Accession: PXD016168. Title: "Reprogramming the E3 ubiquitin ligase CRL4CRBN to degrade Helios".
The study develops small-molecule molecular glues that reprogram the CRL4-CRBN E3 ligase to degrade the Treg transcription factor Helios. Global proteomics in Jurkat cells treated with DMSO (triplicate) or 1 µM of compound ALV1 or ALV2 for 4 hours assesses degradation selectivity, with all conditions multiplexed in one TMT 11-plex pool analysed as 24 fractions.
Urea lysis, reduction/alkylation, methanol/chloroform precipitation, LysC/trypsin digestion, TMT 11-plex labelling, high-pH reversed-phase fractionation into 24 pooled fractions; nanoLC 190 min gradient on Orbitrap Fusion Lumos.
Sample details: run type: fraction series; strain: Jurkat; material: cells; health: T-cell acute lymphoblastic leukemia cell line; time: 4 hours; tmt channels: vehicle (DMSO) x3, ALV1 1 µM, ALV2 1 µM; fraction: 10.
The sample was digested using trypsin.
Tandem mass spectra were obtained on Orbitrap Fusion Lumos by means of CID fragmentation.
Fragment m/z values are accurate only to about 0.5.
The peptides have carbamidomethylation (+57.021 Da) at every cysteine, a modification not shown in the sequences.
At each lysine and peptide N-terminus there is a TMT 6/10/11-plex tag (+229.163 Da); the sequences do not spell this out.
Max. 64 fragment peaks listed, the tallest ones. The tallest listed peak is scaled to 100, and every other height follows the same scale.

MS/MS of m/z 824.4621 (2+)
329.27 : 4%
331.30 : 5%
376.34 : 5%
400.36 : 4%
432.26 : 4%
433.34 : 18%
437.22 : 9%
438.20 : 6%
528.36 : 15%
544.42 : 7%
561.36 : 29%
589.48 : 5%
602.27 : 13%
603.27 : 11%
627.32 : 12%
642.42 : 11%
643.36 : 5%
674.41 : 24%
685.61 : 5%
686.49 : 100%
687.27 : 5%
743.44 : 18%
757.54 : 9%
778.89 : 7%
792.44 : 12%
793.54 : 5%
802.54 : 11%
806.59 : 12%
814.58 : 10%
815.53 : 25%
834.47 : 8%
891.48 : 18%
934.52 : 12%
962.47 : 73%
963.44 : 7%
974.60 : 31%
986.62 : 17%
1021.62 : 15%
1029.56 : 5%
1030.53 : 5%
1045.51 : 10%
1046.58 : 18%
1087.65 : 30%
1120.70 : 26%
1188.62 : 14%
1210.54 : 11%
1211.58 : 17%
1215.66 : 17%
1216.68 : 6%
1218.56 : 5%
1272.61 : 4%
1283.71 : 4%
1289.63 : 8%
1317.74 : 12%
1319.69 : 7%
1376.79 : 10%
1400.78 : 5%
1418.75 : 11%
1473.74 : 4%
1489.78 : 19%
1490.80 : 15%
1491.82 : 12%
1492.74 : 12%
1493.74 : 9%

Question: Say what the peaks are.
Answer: y1 = 376.34, y2 = 433.34, y4 = 589.48, y5 = 686.49, y6 = 757.54, y7 = 814.58, y8 = 974.60, y9 = 1087.65, y11 = 1317.74, b1 = 331.30, b2 = 432.26, b3 = 561.36, b4 = 674.41, b5 = 834.47, b6 = 891.48, b7 = 962.47, b10 = 1215.66, b11 = 1272.61, a7 = 934.52, precursor-18(2+) = 815.53, b7 M+1 = 963.44

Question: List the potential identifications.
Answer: TTEICGAPGVGK, probability 0.99

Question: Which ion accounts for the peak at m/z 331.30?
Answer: The ion at m/z 331.30 is b1, corresponding to the first residue (T), charge 1+.